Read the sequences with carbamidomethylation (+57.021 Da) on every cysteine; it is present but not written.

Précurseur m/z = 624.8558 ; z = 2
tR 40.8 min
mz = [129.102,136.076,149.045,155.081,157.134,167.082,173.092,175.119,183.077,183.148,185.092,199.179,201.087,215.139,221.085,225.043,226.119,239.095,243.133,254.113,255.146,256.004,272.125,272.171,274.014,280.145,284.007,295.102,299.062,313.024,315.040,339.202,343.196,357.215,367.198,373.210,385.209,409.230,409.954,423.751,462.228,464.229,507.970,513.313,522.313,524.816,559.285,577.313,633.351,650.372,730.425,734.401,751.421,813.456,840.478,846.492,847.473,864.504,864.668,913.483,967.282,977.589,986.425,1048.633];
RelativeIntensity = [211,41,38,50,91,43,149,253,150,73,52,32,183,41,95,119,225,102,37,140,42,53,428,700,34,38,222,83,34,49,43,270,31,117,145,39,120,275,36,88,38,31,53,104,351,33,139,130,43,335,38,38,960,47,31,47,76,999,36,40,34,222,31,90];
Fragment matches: 175.119 is y1 +R; 272.171 is y2 +P; 409.230 is y3 +H; 522.313 is y4 +L; 650.372 is y5 +Q; 751.421 is y6 +T; 864.504 is y7 +L; 977.589 is y8 +I; 1048.633 is y9 +A; 524.816 is y9++; 201.087 is b2 +EA; 272.125 is b3 +A; 385.209 is b4 +I; 840.478 is b8; 255.146 is y2-NH3; 633.351 is y5-NH3; 846.492 is y7-H2O; 847.473 is y7-NH3; 423.751 is y7-H2O++; 183.077 is b2-H2O; 254.113 is b3-H2O; 367.198 is b4-H2O; 173.092 is a2; 357.215 is a4; 215.139 is int LT; 343.196 is int LTQ
Plausible peptides:
1) EAAILTQLHPR	99%
Molecular formula: C55H93N17O16; Calculated mass: 1247.6986 Da; Mass error: -1.3 ppm; Intensity explained: 68%; Backbone bonds with an ion: 9 of 10; Taxon: Homo sapiens; Observed mass: 1247.697 Da; Order taken from the database: E1-A2

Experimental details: Taxon: Homo sapiens. The experiment used HCD for fragmentation.